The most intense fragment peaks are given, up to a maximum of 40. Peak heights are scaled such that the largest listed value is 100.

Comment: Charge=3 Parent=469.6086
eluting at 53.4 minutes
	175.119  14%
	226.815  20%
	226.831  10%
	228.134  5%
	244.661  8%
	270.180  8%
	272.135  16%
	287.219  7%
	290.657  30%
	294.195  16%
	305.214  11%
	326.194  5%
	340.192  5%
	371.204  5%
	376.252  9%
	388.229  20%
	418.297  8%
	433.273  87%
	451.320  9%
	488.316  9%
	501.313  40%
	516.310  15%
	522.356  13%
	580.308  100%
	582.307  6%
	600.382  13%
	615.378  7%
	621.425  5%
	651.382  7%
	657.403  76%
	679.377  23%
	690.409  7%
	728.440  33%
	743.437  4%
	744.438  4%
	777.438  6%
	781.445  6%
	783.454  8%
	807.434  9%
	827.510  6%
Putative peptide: (+304.21)-AGM(+15.99)VAGVIVNR [almost certain, 99%]
Modified residues: a TMTpro tag on the N-terminus and oxidation on M3; Mass error: +0.3 ppm; Matched intensity: 74%; Precursor neutral mass: 1405.804 Da
Ion assignments:
	175.119  14% (y1)
	226.815  20% (unknown)
	226.831  10% (unknown)
	228.134  5% (internal-VAG)
	244.661  8% (unknown)
	270.180  8% (internal-GVI)
	272.135  16% (y2-NH3)
	287.219  7% (unknown)
	290.657  30% (unknown)
	294.195  16% (unknown)
	305.214  11% (intact tag)
	326.194  5% (unknown)
	340.192  5% (unknown)
	371.204  5% (y3-NH3)
	376.252  9% (b1)
	388.229  20% (y3)
	418.297  8% (unknown)
	433.273  87% (b2)
	451.320  9% (unknown)
	488.316  9% (unknown)
	501.313  40% (y4)
	516.310  15% (b3-CH4SO)
	522.356  13% (unknown)
	580.308  100% (b3)
	582.307  6% (unknown)
	600.382  13% (y5)
	615.378  7% (b4-CH4SO)
	621.425  5% (unknown)
	651.382  7% (a4)
	657.403  76% (y6)
	679.377  23% (b4)
	690.409  7% (unknown)
	728.440  33% (y7)
	743.437  4% (b6-CH4SO)
	744.438  4% (unknown)
	777.438  6% (unknown)
	781.445  6% (unknown)
	783.454  8% (unknown)
	807.434  9% (b6)
	827.510  6% (y8)

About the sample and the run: Enzyme used for proteolysis: trypsin. Which instrument? Orbitrap Fusion Lumos.